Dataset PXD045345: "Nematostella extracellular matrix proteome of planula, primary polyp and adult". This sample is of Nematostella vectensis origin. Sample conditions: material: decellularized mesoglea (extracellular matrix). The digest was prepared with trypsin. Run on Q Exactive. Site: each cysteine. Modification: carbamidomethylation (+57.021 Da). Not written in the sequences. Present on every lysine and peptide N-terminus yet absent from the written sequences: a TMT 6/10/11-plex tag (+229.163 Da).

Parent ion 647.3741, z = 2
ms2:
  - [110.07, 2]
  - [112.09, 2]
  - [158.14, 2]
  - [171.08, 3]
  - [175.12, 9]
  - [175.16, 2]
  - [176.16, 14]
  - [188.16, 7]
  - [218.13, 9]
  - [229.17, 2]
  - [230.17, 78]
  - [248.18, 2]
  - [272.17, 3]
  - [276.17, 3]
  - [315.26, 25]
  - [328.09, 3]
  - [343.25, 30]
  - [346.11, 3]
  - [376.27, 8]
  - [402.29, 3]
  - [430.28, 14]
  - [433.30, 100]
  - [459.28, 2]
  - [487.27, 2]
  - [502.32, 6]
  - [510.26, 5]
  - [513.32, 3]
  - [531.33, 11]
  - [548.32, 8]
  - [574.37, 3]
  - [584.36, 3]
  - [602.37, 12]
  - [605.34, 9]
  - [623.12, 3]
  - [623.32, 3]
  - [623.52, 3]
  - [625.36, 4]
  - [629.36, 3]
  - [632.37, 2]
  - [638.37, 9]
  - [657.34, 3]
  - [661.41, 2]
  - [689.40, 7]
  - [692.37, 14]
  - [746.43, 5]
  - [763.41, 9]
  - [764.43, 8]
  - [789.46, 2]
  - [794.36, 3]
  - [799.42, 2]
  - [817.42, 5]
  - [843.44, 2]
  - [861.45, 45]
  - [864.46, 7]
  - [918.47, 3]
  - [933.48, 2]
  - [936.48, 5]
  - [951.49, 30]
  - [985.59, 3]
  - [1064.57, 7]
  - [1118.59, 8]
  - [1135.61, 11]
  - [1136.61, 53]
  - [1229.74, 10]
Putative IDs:
* ISTASGDGK (prob. 99%)
Calculated mass: 1292.7342 Da | Precursor mass error: -0.4 ppm | Backbone bonds with an ion: 8 of 8 | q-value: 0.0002 | Source protein: Guanine nucleotide-binding protein G(s) subunit alpha (NEMVEDRAFT_v1g158666, A7RHA6) | Location: 334-342 | Order not shown by the fragments: none
Fragment matches: {"y1": 376.27, "y2": 433.30, "y3": 548.32, "y4": 605.34, "y5": 692.37, "y6": 763.41, "y7": 864.46, "y8": 951.49, "b1": 343.25, "b2": 430.28, "b3": 531.33, "b4": 602.37, "b5": 689.40, "b6": 746.43, "b7": 861.45, "b8": 918.47, "y8-H2O": 933.48, "b3-H2O": 513.32, "b4-H2O": 584.36, "b7-H2O": 843.44, "a1": 315.26, "a2": 402.29, "a4": 574.37, "a5": 661.41, "p-H2O^2+": 638.37, "whole tag": 230.17}